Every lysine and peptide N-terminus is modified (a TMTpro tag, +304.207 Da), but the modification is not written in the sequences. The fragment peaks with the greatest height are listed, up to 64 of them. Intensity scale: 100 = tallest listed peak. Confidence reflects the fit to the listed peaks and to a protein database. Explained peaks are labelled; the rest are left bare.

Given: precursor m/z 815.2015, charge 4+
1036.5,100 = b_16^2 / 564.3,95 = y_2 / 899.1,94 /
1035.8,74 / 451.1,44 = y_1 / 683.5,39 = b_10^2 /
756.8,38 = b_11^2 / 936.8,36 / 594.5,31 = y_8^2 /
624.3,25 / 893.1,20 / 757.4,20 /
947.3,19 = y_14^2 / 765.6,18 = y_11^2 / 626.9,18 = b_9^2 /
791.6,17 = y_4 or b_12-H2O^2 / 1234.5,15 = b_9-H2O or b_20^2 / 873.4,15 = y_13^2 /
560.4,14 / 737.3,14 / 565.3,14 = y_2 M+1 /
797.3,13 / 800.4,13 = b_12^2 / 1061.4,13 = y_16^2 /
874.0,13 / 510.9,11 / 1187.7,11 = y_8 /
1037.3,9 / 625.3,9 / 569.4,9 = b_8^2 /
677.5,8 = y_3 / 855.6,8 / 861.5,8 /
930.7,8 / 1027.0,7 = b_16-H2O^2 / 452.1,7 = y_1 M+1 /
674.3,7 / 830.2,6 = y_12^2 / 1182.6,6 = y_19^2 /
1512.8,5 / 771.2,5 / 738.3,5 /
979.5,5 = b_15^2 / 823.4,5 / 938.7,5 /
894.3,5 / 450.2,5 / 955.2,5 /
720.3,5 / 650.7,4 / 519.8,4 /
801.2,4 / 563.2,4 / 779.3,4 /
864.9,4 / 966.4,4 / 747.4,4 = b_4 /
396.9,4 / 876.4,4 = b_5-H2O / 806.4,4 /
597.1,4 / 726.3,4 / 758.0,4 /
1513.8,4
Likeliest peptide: LESLM(ox)GSVDLFSEDNIPSLVNILK [firm]
Formula: C133[13C]14H243N29[15N]4O46S
Monoisotopic mass: 3256.7762 Da
Backbone bonds with an ion: 13 of 23
Protein match: Myb-binding protein 1A (Mybbp1a, Q7TPV4)
Location: 227-250
Observed mass: 3256.777 Da

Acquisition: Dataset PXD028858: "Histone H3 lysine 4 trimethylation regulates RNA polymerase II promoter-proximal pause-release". Biological source: Mus musculus. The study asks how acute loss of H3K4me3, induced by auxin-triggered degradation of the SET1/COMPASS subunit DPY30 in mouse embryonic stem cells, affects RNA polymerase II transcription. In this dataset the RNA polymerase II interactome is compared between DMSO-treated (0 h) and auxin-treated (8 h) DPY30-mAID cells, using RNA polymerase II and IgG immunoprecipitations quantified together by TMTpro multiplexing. Sample details: strain: E14 embryonic stem cells, DPY30-mAID; material: cells; extract: immunoprecipitate; mixed conditions: vehicle (DMSO) 0 h and auxin 8 h; anti-RNA polymerase II and IgG control pull-downs. Proteins were digested with trypsin. Fragmentation by CID; spectra measured on Orbitrap Fusion Lumos. Fragments were measured at unit resolution, so match them within 0.5 m/z.